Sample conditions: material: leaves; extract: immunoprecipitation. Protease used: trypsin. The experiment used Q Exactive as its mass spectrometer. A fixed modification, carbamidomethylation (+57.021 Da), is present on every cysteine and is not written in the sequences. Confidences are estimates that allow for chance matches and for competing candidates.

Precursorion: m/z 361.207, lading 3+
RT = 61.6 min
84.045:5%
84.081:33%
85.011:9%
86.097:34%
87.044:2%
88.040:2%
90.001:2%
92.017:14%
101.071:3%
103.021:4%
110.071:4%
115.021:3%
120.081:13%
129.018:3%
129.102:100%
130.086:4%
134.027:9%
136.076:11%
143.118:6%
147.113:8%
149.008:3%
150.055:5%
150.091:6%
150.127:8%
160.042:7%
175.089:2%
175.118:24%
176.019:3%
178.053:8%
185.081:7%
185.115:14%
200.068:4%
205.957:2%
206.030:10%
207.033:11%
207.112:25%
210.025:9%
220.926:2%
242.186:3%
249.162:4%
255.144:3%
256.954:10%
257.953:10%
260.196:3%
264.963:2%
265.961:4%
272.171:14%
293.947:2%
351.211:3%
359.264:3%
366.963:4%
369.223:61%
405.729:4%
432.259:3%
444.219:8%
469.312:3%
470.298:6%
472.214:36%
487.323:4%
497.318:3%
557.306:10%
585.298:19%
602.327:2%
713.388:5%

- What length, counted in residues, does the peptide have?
  Its length is 9 residues.

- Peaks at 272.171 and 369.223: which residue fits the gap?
  The gap equals 97.052 and corresponds to proline (P), which has a residue mass of 97.053.

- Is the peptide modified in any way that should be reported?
  No modification to report.

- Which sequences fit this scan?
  {"GREELKPPR": "95%"}

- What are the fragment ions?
  84.045 → imm(E-H2O)
84.081 → imm(K-NH3)
86.097 → imm(L/I)
175.118 → y1
185.115 → y3^2
249.162 → y4^2
255.144 → y2-NH3
272.171 → y2
351.211 → y3-H2O
369.223 → y3
405.729 → b7^2
444.219 → a4
472.214 → b4
497.318 → y4
557.306 → a5
585.298 → b5
713.388 → b6

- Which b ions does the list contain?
  b4, b5, b6 and b7.

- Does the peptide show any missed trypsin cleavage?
  The peptide has 1, after R2.

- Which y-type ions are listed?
  y1, y2, y3 and y4.

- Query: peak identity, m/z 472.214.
  The ion at m/z 472.214 is b4, corresponding to the first 4 residues (GREE), charge 1+.